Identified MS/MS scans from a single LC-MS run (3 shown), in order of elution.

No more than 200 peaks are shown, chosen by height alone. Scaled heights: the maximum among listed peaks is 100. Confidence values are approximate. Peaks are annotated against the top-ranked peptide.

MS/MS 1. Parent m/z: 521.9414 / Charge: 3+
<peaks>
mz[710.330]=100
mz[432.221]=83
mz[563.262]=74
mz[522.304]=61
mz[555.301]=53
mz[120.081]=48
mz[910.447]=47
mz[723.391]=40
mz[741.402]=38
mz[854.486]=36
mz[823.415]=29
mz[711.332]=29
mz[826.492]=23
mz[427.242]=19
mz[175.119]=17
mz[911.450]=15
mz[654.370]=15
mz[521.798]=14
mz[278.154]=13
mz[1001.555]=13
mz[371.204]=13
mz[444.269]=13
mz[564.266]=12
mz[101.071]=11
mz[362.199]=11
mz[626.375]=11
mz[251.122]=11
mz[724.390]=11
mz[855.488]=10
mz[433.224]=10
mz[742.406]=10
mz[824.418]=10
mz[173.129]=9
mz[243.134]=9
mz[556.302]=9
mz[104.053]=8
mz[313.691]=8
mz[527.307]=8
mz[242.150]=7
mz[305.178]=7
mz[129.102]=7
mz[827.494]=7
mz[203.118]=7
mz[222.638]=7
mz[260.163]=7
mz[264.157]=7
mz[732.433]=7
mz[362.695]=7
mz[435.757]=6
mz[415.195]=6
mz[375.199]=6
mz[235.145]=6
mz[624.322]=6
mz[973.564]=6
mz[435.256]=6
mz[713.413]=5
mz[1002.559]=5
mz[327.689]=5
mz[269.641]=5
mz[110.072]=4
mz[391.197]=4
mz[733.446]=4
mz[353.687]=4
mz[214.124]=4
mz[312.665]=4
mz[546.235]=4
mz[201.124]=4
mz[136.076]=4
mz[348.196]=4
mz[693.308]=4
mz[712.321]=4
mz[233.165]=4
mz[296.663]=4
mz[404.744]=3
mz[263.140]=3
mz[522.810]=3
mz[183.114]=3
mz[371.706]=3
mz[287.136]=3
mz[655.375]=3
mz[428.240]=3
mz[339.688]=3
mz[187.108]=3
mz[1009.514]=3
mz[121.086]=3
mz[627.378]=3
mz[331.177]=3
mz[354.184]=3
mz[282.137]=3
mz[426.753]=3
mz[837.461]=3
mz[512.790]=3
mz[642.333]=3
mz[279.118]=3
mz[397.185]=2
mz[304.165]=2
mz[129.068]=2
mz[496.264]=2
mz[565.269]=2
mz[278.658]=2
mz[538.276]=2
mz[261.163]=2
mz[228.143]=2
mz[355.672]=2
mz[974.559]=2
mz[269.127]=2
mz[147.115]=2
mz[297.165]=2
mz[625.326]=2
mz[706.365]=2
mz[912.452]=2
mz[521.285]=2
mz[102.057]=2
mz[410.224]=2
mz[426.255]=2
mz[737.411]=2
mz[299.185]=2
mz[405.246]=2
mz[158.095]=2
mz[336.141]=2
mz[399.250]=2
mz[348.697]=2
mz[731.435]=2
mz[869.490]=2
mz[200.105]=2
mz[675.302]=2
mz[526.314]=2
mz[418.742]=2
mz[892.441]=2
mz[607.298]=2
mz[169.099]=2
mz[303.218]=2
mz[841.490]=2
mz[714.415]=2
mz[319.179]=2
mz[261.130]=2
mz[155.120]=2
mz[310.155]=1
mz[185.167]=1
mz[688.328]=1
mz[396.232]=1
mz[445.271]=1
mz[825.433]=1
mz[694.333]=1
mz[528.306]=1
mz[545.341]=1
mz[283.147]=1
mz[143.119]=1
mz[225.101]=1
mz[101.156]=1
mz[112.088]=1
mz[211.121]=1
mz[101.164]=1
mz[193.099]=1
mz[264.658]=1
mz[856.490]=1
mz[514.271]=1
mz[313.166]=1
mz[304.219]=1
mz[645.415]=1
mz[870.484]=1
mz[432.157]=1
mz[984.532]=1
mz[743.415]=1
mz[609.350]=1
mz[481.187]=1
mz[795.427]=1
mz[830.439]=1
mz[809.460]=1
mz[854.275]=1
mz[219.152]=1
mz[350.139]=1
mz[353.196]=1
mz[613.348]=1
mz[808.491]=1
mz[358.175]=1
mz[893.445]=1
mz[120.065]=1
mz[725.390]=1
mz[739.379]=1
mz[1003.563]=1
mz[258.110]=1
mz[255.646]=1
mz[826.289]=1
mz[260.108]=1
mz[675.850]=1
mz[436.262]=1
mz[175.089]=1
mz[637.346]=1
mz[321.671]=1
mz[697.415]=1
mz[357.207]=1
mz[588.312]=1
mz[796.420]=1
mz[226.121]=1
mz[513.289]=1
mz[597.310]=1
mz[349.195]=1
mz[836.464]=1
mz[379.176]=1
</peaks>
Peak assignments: 175.119 [y1 +R], 304.165 [y2 +E], 375.199 [y3 +A], 432.221 [y4 +G], 563.262 [y5 +M], 282.137 [y5(2+)], 710.330 [y6 +F], 355.672 [y6(2+)], 823.415 [y7 +I], 910.447 [y8 +S], 1009.514 [y9 +V], 228.143 [b2 +AR], 299.185 [b3 +A], 427.242 [b4 +Q], 214.124 [b4(2+)], 555.301 [b5 +Q], 278.154 [b5(2+)], 654.370 [b6 +V], 327.689 [b6(2+)], 741.402 [b7 +S], 371.204 [b7(2+)], 854.486 [b8 +I], 1001.555 [b9 +F], 158.095 [y1-17], 287.136 [y2-17], 358.175 [y3-17], 415.195 [y4-17], 546.235 [y5-17], 693.308 [y6-17], 892.441 [y8-18], 211.121 [b2-17], 538.276 [b5-17], 269.641 [b5-17(2+)], 637.346 [b6-17], 319.179 [b6-17(2+)], 723.391 [b7-18], 362.199 [b7-18(2+)], 362.695 [b7-17(2+)], 837.461 [b8-17], 418.742 [b8-18(2+)], 984.532 [b9-17], 399.250 [a4], 527.307 [a5], 626.375 [a6], 826.492 [a8], 973.564 [a9], 129.068 [int(GA)], 169.099 [int(VS-18)], 173.129 [int(SI-28)], 183.114 [int(SI-18)], 187.108 [int(VS)], 200.105 [int(AQ)], 201.124 [int(SI)], 233.165 [int(IF-28)], 251.122 [int(FM-28)], 258.110 [int(GAE)], 260.108 [int(MGA)], 261.163 [int(IF)], 279.118 [int(FM)], 336.141 [int(FMG)], 101.071 [immonium Q], 102.057 [immonium E], 104.053 [immonium M], 112.088 [immonium R-17], 120.081 [immonium F], 121.086 [immonium F 13C], 278.658 [b5(2+) 13C], 371.706 [b7(2+) 13C], 433.224 [y4 13C], 528.306 [a5 13C], 556.302 [b5 13C], 564.266 [y5 13C], 565.269 [y5 13C2], 627.378 [a6 13C], 655.375 [b6 13C], 711.332 [y6 13C], 724.390 [b7-18 13C], 725.390 [b7-18 13C2], 742.406 [b7 13C], 743.415 [b7 13C2], 824.418 [y7 13C], 827.494 [a8 13C], 855.488 [b8 13C], 856.490 [b8 13C2], 893.445 [y8-18 13C], 911.450 [y8 13C], 912.452 [y8 13C2], 974.559 [a9 13C], 1002.559 [b9 13C], 1003.563 [b9 13C2]
ID: ARAQQVSIFMGAER
Estimated confidence: 99%
Modifications: none
Matched intensity: 74%

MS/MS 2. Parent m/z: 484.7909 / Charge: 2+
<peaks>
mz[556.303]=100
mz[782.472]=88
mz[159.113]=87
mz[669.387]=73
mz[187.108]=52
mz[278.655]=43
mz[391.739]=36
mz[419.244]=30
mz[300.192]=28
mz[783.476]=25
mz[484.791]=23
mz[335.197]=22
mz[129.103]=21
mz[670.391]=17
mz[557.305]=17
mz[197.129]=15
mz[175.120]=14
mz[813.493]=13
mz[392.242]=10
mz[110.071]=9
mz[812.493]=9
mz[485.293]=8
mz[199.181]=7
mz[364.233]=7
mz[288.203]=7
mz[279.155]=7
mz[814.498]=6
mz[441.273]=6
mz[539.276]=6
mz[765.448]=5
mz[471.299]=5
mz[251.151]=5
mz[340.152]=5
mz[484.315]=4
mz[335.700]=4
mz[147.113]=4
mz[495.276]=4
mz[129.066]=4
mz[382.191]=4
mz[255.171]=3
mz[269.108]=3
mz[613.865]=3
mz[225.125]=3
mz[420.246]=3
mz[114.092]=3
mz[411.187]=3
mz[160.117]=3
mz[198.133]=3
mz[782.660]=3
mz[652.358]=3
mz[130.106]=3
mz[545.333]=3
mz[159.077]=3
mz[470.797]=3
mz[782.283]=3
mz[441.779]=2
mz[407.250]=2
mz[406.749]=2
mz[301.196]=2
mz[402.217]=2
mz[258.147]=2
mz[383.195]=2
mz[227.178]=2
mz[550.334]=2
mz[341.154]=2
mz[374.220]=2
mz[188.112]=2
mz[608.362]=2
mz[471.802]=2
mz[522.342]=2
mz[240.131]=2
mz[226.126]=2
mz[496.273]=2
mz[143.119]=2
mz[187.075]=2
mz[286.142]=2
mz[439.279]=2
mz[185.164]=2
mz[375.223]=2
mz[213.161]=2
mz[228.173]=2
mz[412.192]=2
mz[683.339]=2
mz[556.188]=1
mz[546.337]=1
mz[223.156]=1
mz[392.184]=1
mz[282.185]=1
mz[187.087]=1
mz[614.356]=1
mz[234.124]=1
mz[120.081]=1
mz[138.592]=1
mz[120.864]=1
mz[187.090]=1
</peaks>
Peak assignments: 175.120 [y1 +R], 288.203 [y2 +L], 419.244 [y3 +M], 556.303 [y4 +H], 278.655 [y4(2+)], 669.387 [y5 +L], 335.197 [y5(2+)], 782.472 [y6 +L], 391.739 [y6(2+)], 441.273 [y7(2+) +V], 187.108 [b2 +SV], 300.192 [b3 +L], 550.334 [b5 +LH], 402.217 [y3-17], 539.276 [y4-17], 652.358 [y5-17], 765.448 [y6-17], 282.185 [b3-18], 159.113 [a2], 522.342 [a5], 484.791 [p(2+)], 185.164 [int(VL-28)], 199.181 [int(LL-28)], 213.161 [int(VL)], 223.156 [int(LH-28)], 227.178 [int(LL)], 251.151 [int(LH)], 269.108 [int(HM)], 364.233 [int(LLH)], 382.191 [int(LHM)], 495.276 [int(LLHM)], 110.071 [immonium H], 160.117 [a2 13C], 188.112 [b2 13C], 279.155 [y4(2+) 13C], 301.196 [b3 13C], 335.700 [y5(2+) 13C], 392.242 [y6(2+) 13C], 420.246 [y3 13C], 441.779 [y7(2+) 13C], 485.293 [p(2+) 13C], 557.305 [y4 13C], 670.391 [y5 13C], 783.476 [y6 13C]
ID: SVLLHMLR
Estimated confidence: 99%
Modifications: none
Matched intensity: 82%

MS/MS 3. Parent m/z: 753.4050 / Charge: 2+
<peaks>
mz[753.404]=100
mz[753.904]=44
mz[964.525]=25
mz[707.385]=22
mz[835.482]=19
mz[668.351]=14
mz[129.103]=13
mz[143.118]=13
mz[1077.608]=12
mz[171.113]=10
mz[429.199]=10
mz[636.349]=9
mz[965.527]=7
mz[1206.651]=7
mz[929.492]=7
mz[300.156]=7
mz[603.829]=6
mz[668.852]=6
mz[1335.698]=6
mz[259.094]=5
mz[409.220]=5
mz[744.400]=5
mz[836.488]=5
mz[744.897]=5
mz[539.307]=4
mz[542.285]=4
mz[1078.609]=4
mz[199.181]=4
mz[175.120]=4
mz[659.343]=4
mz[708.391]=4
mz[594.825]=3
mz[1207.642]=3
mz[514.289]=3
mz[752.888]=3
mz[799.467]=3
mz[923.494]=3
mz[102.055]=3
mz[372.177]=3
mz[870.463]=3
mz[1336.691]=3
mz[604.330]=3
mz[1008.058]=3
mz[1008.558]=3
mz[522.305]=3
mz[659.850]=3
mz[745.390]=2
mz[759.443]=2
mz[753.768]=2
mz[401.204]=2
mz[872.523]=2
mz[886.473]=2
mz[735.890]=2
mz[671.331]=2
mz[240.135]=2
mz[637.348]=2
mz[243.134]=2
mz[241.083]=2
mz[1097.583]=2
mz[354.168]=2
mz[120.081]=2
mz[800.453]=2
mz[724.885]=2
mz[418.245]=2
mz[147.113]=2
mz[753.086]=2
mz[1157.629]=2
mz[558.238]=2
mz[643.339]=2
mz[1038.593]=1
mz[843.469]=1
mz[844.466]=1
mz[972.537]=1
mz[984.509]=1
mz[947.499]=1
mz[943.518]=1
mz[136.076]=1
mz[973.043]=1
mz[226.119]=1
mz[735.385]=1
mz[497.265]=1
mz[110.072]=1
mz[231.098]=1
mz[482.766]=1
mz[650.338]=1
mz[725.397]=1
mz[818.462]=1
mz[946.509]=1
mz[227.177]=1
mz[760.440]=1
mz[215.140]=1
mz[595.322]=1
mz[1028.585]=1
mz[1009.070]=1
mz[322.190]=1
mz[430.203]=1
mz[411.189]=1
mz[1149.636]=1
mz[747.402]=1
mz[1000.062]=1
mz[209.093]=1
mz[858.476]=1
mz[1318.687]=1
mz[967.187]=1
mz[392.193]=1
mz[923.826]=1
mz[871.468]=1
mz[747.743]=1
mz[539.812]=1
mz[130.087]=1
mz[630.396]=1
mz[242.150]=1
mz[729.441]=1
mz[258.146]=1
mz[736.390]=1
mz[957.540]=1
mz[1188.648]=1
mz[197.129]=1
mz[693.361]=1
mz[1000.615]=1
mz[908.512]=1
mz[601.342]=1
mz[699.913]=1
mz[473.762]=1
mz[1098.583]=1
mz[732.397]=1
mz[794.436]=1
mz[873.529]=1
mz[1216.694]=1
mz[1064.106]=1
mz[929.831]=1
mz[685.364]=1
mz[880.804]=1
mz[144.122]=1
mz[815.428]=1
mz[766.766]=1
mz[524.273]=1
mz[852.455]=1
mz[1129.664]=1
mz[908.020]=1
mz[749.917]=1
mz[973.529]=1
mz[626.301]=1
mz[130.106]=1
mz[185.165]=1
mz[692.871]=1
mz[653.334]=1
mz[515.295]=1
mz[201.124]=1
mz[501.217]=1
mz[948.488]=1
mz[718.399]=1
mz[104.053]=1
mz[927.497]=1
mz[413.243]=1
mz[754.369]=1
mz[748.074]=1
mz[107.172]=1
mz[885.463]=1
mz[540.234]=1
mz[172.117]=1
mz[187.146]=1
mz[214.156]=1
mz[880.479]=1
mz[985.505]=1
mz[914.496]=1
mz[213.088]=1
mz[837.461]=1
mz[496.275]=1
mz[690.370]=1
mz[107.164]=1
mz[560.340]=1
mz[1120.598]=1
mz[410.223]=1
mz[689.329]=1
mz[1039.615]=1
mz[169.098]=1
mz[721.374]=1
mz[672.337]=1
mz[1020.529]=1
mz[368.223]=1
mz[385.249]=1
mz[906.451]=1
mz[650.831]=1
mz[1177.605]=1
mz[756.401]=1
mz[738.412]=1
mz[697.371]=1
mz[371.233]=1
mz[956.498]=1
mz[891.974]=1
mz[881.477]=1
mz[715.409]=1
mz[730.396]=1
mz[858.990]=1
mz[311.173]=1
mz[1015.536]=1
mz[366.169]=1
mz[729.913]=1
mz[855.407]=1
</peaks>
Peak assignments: 175.120 [y1 +R], 322.190 [y2 +F], 409.220 [y3 +S], 522.305 [y4 +I], 636.349 [y5 +N], 707.385 [y6 +A], 835.482 [y7 +K], 418.245 [y7(2+)], 964.525 [y8 +E], 482.766 [y8(2+)], 1077.608 [y9 +L], 539.307 [y9(2+)], 1206.651 [y10 +E], 603.829 [y10(2+)], 1335.698 [y11 +E], 668.351 [y11(2+)], 171.113 [b2 +GI], 300.156 [b3 +E], 429.199 [b4 +E], 542.285 [b5 +L], 671.331 [b6 +E], 870.463 [b8 +KA], 984.509 [b9 +N], 1097.583 [b10 +I], 392.193 [y3-17], 818.462 [y7-17], 946.509 [y8-18], 947.499 [y8-17], 473.762 [y8-18(2+)], 1188.648 [y10-18], 594.825 [y10-18(2+)], 659.343 [y11-18(2+)], 411.189 [b4-18], 524.273 [b5-18], 852.455 [b8-18], 143.118 [a2], 401.204 [a4], 514.289 [a5], 744.400 [p-18(2+)], 753.404 [p(2+)], 201.124 [int(IS)], 215.140 [int(IE-28)], 231.098 [int(EE-28)], 240.135 [int(EK-18)], 241.083 [int(EE-18)], 243.134 [int(IE)], 258.146 [int(EK)], 259.094 [int(EE)], 354.168 [int(IEE-18)], 371.233 [int(LEK)], 372.177 [int(IEE)], 501.217 [int(EELE)], 102.055 [immonium E], 120.081 [immonium F], 144.122 [a2 13C], 172.117 [b2 13C], 410.223 [y3 13C], 430.203 [b4 13C], 515.295 [a5 13C], 539.812 [y9(2+) 13C], 595.322 [y10-18(2+) 13C], 604.330 [y10(2+) 13C], 637.348 [y5 13C], 659.850 [y11-18(2+) 13C], 668.852 [y11(2+) 13C], 672.337 [b6 13C], 708.391 [y6 13C], 744.897 [p-18(2+) 13C], 753.904 [p(2+) 13C], 836.488 [y7 13C], 871.468 [b8 13C], 965.527 [y8 13C], 985.505 [b9 13C], 1078.609 [y9 13C], 1098.583 [b10 13C], 1336.691 [y11 13C]
ID: GIEELEKANISFR
Estimated confidence: 99%
Modifications: none
Matched intensity: 75%

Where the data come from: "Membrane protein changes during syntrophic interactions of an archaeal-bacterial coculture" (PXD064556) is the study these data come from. Organisms in this study: Nitratidesulfovibrio vulgaris str. Hildenborough and Methanococcus maripaludis S2. Experimental condition: treatment: monoculture; material: whole cells; medium: CCMA medium, anaerobic, 37 °C; time: stationary phase. Enzymatic digestion was performed using trypsin. For these measurements the instrument was Orbitrap Exploris 480 and fragmentation was done by HCD.